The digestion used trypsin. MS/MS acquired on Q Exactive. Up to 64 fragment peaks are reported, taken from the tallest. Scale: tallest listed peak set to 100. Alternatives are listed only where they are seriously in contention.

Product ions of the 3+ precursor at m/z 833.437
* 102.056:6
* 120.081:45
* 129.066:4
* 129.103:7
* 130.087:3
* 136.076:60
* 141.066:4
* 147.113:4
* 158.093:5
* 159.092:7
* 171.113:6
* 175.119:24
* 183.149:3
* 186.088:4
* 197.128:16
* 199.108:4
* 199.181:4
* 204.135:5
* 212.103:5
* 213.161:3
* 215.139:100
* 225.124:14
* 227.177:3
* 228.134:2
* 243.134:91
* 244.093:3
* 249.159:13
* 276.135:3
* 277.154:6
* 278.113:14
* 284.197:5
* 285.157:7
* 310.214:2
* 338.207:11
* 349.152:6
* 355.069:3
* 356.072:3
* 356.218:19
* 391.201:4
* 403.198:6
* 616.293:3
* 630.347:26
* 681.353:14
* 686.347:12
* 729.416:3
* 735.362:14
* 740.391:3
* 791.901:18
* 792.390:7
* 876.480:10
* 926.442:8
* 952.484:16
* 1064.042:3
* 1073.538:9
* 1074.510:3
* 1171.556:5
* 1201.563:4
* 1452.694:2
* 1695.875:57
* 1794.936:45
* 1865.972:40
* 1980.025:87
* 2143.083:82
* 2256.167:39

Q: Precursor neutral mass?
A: It is 2497.289 Da, since (m/z − 1.00728) × 3 gives that value.

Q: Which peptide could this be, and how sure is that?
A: ELLYNAVLIGLTMDRDTLYER - 99%

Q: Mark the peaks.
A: a_1 (102.056), imm. Y (136.076), y_1-NH3 (158.093), int AV (171.113), y_1 (175.119), int NA (186.088), int LL-CO (199.181), int VL (213.161), a_2 (215.139), b_2-H2O (225.124), int LL (227.177), b_2 (243.134), int LY-CO (249.159), int LY (277.154), int YN (278.113), int AVL (284.197), int NAV (285.157), b_3-H2O (338.207), int YNA (349.152), b_3 (356.218), int LYN (391.201), int GLTM (403.198), b_5-NH3 (616.293), y_5 (681.353), b_6-H2O (686.347), y_12++ (735.362), y_13++ (791.901), y_7 (952.484), y_14 (1695.875), y_15 (1794.936), y_16 (1865.972), y_17 (1980.025), y_18 (2143.083), y_19 (2256.167)

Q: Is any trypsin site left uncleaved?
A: Missed cleavages: 1; C-terminal to R15.